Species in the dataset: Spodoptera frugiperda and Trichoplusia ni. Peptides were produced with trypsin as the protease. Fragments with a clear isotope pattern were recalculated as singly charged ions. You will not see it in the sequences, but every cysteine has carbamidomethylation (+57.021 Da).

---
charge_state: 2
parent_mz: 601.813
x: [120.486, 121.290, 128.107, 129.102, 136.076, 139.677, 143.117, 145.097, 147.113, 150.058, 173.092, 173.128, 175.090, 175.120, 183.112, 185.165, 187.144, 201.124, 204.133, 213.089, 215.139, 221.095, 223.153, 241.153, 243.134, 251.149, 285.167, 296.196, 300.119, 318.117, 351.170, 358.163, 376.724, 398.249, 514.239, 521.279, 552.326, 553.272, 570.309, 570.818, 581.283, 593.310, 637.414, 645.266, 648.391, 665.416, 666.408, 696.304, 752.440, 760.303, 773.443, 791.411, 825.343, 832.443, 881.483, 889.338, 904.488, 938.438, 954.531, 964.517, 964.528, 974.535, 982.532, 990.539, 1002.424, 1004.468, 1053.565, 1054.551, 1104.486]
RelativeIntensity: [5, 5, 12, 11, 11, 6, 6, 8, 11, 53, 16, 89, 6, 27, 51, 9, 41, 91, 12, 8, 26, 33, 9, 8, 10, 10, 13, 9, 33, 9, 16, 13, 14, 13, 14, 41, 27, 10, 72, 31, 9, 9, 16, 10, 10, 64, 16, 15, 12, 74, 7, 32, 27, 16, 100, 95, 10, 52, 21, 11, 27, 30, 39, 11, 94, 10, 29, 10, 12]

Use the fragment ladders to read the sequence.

With m/z 601.813 and charge 2+, the precursor has a neutral mass of 1201.611 Da.

b ladder as read from the N-terminus, with a proton (1.007) as the base:
b2 285.167: +284.160 = a gap consistent with Q + R
b3 398.249: +113.082 = L/I
b5 552.326: +154.077 = a gap consistent with G + P
b6 665.416: +113.090 = L/I
b7 752.440: +87.024 = S
b8 881.483: +129.043 = E
b9 982.532: +101.049 = T
b10 1053.565: +71.033 = A
MH+ - H2O - last b ion: 131.04 = M

Reading, N- to C-terminus: [gap 284.160]L[gap 154.077]LSETAM (unresolved stretches are given as masses). L is written for L/I.

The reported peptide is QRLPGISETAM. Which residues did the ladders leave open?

Gap 284.160 -> QR (284.160)
Gap 154.077 -> PG (154.074)
Whole peptide: calculated 1201.613 Da, measured 1201.611.

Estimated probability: 0.99
Marked peaks:
150.06 y1 +M
221.10 y2 +A
285.17 b2 +QR
398.25 b3 +L
552.33 b5 +PG
665.42 b6 +I
752.44 b7 +S
376.72 b7(2+)
881.48 b8 +E
982.53 b9 +T
1053.57 b10 +A
648.39 b6-NH3
964.52 b9-H2O
637.41 a6
954.53 a9